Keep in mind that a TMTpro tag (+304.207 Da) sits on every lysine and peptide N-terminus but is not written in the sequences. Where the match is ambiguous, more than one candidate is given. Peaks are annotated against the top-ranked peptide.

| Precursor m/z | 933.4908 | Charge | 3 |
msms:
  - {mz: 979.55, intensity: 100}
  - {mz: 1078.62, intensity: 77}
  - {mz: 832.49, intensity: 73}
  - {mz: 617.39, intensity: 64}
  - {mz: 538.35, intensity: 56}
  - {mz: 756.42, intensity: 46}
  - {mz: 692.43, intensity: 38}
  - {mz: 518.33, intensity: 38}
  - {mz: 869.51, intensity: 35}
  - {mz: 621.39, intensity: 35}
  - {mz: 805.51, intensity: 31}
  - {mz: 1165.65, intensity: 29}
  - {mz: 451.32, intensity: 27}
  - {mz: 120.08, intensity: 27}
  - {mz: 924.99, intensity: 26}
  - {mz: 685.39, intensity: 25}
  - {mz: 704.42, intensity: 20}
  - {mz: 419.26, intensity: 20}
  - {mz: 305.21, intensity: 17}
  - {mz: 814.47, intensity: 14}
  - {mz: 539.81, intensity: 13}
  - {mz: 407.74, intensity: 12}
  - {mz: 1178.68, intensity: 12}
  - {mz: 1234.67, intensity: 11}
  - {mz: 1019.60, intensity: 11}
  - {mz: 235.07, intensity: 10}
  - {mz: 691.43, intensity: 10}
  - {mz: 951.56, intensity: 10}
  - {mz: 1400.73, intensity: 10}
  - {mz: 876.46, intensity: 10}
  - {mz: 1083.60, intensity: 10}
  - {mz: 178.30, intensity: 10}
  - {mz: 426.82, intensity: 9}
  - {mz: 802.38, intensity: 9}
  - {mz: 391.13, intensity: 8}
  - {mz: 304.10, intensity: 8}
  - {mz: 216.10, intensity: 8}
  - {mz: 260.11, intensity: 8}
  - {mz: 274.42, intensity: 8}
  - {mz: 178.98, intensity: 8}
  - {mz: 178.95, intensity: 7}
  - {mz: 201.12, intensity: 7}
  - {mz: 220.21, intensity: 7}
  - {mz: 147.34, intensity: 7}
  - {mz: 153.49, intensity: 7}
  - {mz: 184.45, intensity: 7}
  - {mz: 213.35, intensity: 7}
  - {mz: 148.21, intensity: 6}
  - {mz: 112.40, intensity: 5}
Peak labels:
- 120.08: Imm-F
- 216.10: SQ internal
- 235.07: SM[+15.9949] internal
- 305.21: tag ion
- 419.26: b1+
- 451.32: y1+
- 518.33: b2+
- 538.35: y2+
- 617.39: b3+
- 621.39: y3-CH4SO+
- 685.39: y3+
- 692.43: y4-CH4SO+
- 704.42: b4+
- 756.42: y4+
- 805.51: y5-CH4SO+
- 814.47: b5-H2O+
- 832.49: b5+
- 869.51: y5+
- 951.56: a6+
- 979.55: b6+
- 1019.60: y7-CH4SO+
- 1078.62: b7+
- 1083.60: y7+
- 1165.65: b8+
- 1234.67: b9-H2O+
Likeliest peptide: NVVSQFVSSM[+15.9949]SASADVLAM[+15.9949]SK
Confidence in the match: 0.99
Elemental formula: C107[13C]14H202N26[15N]4O40S2 | Calculated monoisotopic mass: 2797.4487 Da | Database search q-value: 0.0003 | Protein match: Cytochrome b-c1 complex subunit Rieske, mitochondrial (Uqcrfs1, Q9CR68) | Location: 131-151 | Species: Mus musculus | Precursor neutral mass: 2797.451 Da | Order not shown by the fragments: S9-A14, D15-V16

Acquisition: The sample was taken from Mus musculus. The protein sample was treated with trypsin for digestion. Run on Orbitrap Fusion Lumos.